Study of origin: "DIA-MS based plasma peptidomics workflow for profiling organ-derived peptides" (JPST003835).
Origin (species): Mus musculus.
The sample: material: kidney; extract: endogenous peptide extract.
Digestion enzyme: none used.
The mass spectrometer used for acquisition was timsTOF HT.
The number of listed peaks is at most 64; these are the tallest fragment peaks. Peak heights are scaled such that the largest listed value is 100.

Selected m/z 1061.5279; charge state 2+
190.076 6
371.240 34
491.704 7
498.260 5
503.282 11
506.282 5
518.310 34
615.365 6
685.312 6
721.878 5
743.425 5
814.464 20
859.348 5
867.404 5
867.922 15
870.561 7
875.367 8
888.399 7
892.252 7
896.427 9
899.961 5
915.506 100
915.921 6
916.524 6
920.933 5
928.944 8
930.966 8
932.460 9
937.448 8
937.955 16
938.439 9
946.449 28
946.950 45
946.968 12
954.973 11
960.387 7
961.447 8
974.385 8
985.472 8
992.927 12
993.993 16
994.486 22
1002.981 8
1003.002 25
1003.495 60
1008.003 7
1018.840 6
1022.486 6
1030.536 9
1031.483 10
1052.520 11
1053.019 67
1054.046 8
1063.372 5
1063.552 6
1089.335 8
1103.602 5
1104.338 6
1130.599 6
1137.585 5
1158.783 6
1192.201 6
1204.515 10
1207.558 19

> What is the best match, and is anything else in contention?
TLRFPQATPQYDSNNGTLV, 0.99

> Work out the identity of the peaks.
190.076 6 ?
371.240 34 b3
491.704 7 ?
498.260 5 b9-NH3++
503.282 11 y5
506.282 5 ?
518.310 34 b4
615.365 6 b5
685.312 6 ?
721.878 5 ?
743.425 5 b6
814.464 20 b7
859.348 5 ?
867.404 5 b15++
867.922 15 ?
870.561 7 ?
875.367 8 ?
888.399 7 ?
892.252 7 ?
896.427 9 ?
899.961 5 ?
915.506 100 b8
915.921 6 ?
916.524 6 ?
920.933 5 ?
928.944 8 ?
930.966 8 ?
932.460 9 ?
937.448 8 b17-H2O++
937.955 16 b17-NH3++
938.439 9 ?
946.449 28 b17++
946.950 45 b17++ iso1
946.968 12 ?
954.973 11 ?
960.387 7 ?
961.447 8 ?
974.385 8 ?
985.472 8 ?
992.927 12 ?
993.993 16 b18-H2O++
994.486 22 b18-NH3++
1002.981 8 ?
1003.002 25 b18++
1003.495 60 b18++ iso1
1008.003 7 ?
1018.840 6 ?
1022.486 6 ?
1030.536 9 ?
1031.483 10 ?
1052.520 11 precursor-H2O++
1053.019 67 precursor-NH3++
1054.046 8 ?
1063.372 5 ?
1063.552 6 ?
1089.335 8 ?
1103.602 5 ?
1104.338 6 ?
1130.599 6 ?
1137.585 5 ?
1158.783 6 ?
1192.201 6 ?
1204.515 10 ?
1207.558 19 y11

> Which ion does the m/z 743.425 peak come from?
m/z 743.425 = b6; the first 6 residues (TLRFPQ), charge 1+.